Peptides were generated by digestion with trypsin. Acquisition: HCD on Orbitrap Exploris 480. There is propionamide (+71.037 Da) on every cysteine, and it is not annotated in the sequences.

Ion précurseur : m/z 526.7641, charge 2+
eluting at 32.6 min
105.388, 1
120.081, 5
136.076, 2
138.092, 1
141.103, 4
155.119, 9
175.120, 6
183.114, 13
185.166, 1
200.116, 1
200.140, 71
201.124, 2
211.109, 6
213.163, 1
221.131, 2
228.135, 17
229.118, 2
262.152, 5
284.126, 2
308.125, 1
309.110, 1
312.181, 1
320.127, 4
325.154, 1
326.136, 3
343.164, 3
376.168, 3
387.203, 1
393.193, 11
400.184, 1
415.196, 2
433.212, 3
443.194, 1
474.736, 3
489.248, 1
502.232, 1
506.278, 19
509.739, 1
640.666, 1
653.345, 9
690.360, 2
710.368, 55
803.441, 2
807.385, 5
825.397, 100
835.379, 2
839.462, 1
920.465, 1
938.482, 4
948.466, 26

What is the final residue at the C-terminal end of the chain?
Residue: arginine (R).

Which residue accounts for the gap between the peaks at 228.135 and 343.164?
The observed gap, 115.029, agrees with the residue mass of aspartate (D), 115.027.

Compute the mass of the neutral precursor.
It is 1051.514 Da, since (m/z − 1.00728) × 2 gives that value.

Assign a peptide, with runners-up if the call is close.
NLDGFLMSR, probability 99%

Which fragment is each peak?
825.397 y(7), 200.140 a(2), 710.368 y(6), 506.278 y(4), 228.135 b(2), 393.193 y(3), 653.345 y(5), 175.120 y(1), 211.109 b(2)-NH3, 807.385 y(7)-H2O, 262.152 y(2), 120.081 imm(F), 320.127 internal-DGF, 938.482 y(8), 343.164 b(3), 376.168 y(3)-NH3, 433.212 internal-LDGF, 326.136 b(3)-NH3, 201.124 internal-LD-CO, 229.118 internal-LD, 489.248 y(4)-NH3, 400.184 b(4), 325.154 b(3)-H2O, 920.465 y(8)-H2O

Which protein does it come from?
Cobyrinate a,c-diamide synthase (cobB, A0A6N7ISY9, Desulfofundulus thermobenzoicus), residues 66 to 74; it is shared, with other genes numbering 1.

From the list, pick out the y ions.
y1, y2, y3, y4, y5, y6, y7 and y8.